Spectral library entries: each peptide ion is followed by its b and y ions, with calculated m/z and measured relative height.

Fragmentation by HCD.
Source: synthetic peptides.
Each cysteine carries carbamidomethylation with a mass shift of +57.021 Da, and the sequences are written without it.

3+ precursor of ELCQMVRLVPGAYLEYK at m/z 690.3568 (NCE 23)
(147.1128 1) y1
(243.1339 2) b2
(310.1761 2) y2
(403.1646 1) b3
(459.2202 22) b7²⁺
(470.7424 41) y8²⁺
(515.7623 40) b8²⁺
(552.3028 2) y4
(565.2964 14) b9²⁺
(654.8691 3) y11²⁺
(704.4034 3) y12²⁺
(769.9236 3) y13²⁺
(786.4033 1) y6
(833.9529 4) y14²⁺
(843.4247 3) y7
(913.9682 11) y15²⁺
(917.4332 3) b7
(940.4775 100) y8
(1030.5172 11) b8
(1129.5857 11) b9

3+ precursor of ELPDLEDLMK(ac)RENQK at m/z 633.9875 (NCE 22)
(243.1339 8) b2
(602.3112 4) y9²⁺
(666.8325 12) y10²⁺
(723.3745 6) y11²⁺
(780.8879 10) y12²⁺
(829.4143 100) y13²⁺

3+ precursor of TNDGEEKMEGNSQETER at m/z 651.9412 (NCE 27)
(175.1190 5) y1
(216.0979 32) b2
(304.1616 2) y2
(331.1248 15) b3
(375.1748 8) y6²⁺
(405.2092 16) y3
(517.1889 3) b5
(534.2518 29) y4
(654.7961 9) y11²⁺
(662.3104 20) y5
(719.3174 14) y12²⁺
(749.3424 20) y6
(783.8387 8) y13²⁺
(812.3494 42) y14²⁺
(863.3854 3) y7
(869.8629 100) y15²⁺
(905.3669 3) b8
(920.4068 16) y8
(926.8843 15) y16²⁺
(1034.4095 3) b9
(1049.4495 6) y9
(1091.4310 3) b10
(1180.4899 5) y10

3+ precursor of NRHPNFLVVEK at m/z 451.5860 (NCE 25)
(147.1128 19) y1
(204.6087 6) b3²⁺
(253.1351 2) b4²⁺
(271.1513 12) b2
(276.1554 9) y2
(310.1566 30) b5²⁺
(375.2238 11) y3
(383.6908 25) b6²⁺
(408.2102 84) b3
(440.2328 37) b7²⁺
(473.2738 100) y8²⁺
(474.2922 17) y4
(489.7670 43) b8²⁺
(539.3013 14) b9²⁺
(541.8033 2) y9²⁺
(587.3763 14) y5
(603.8226 7) b10²⁺
(619.3059 4) b5
(734.4447 20) y6
(766.3743 2) b6
(848.4876 11) y7
(879.4584 3) b7
(945.5404 2) y8
(978.5268 4) b8

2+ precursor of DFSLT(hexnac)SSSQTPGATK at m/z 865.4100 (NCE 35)
(147.1128 4) y1
(248.1605 5) y2
(263.1026 17) b2
(350.1347 16) b3
(376.2191 5) y4
(473.2718 100) y5
(574.3195 28) y6
(789.4101 15) y8
(876.4421 21) y9
(963.4742 27) y10

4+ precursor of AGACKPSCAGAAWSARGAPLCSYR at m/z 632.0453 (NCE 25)
(129.0659 14) b2
(175.1190 2) y1
(200.1030 11) b3
(360.1336 12) b4
(398.1945 12) y6²⁺
(416.6757 11) b8²⁺
(425.2143 4) y3
(452.1942 11) b9²⁺
(475.2348 7) y12³⁺
(480.7049 19) b10²⁺
(488.2286 7) b5
(498.9139 4) y13³⁺
(516.2235 22) b11²⁺
(522.5929 1) y14³⁺
(551.7421 11) b12²⁺
(553.9208 1) b17³⁺
(575.7929 11) y10²⁺
(577.5999 2) b18³⁺
(585.2449 9) y4
(618.6226 2) y17³⁺
(619.3090 56) y11²⁺
(644.7817 4) b13²⁺
(672.3134 8) b7
(679.9843 7) y19³⁺
(698.3290 2) y5
(712.3486 100) y12²⁺
(722.6826 14) y20³⁺
(747.8672 85) y13²⁺
(776.0261 36) y21³⁺
(783.3857 29) y14²⁺
(795.3818 11) y6
(799.7051 35) y22³⁺
(811.8964 93) y15²⁺
(818.7123 45) y23³⁺
(830.3776 2) b17²⁺
(832.3440 9) b8
(847.4150 31) y16²⁺
(865.8961 9) b18²⁺
(903.3812 8) b9
(923.4404 1) y8
(927.4304 2) y17²⁺
(960.4026 5) b10
(970.9645 1) b20²⁺
(1019.4727 18) y19²⁺
(1031.4397 6) b11
(1102.4768 5) b12

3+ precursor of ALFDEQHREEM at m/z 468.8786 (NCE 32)
(150.0583 37) y1
(185.1284 29) b2
(351.1554 7) y5²⁺
(415.1847 11) y6²⁺
(479.7060 19) y7²⁺
(537.2195 71) y8²⁺
(564.2446 43) y4
(610.7537 100) y9²⁺
(667.2957 12) y10²⁺
(701.3035 81) y5
(829.3621 39) y6
(958.4047 27) y7
(1073.4316 26) y8

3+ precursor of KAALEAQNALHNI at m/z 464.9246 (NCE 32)
(132.1019 7) y1
(200.1394 8) b2
(246.1448 12) y2
(257.1552 10) b5²⁺
(271.1765 21) b3
(284.1661 3) y5²⁺
(292.6738 9) b6²⁺
(341.1876 2) y6²⁺
(356.7030 1) b7²⁺
(383.2037 86) y3
(384.2605 67) b4
(405.2169 4) y7²⁺
(413.7245 4) b8²⁺
(440.7354 2) y8²⁺
(449.2431 5) b9²⁺
(496.2878 48) y4
(505.2567 2) y9²⁺
(513.3031 100) b5
(567.3250 34) y5
(574.3146 3) b11²⁺
(584.3402 54) b6
(631.3360 3) b12²⁺
(681.3679 42) y6
(712.3988 22) b7
(809.4265 7) y7
(826.4418 9) b8
(880.4636 2) y8
(897.4789 1) b9
(1010.5629 2) b10

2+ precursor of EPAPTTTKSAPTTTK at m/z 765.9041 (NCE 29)
(147.1128 5) y1
(227.1026 4) b2
(248.1605 16) y2
(298.1397 4) b3
(349.2082 6) y3
(518.2877 4) y10²⁺
(547.3086 28) y5
(568.8115 4) y11²⁺
(617.3379 100) y12²⁺
(652.8564 42) y13²⁺
(692.8514 3) b14²⁺
(701.3828 38) y14²⁺
(705.3777 17) y7
(833.4727 14) y8
(934.5204 16) y9
(1035.5681 6) y10
(1136.6157 5) y11
(1233.6685 31) y12
(1304.7056 12) y13

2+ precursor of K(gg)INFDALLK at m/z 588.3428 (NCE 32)
(147.1128 36) y1
(260.1969 42) y2
(356.2292 17) b2
(373.2809 9) y3
(402.2060 1) b6²⁺
(444.3181 15) y4
(470.2722 8) b3
(559.3450 12) y5
(617.3406 3) b4
(706.4134 18) y6
(732.3675 7) b5
(803.4046 24) b6
(820.4564 100) y7
(916.4887 28) b7
(933.5404 24) y8
(1029.5728 8) b8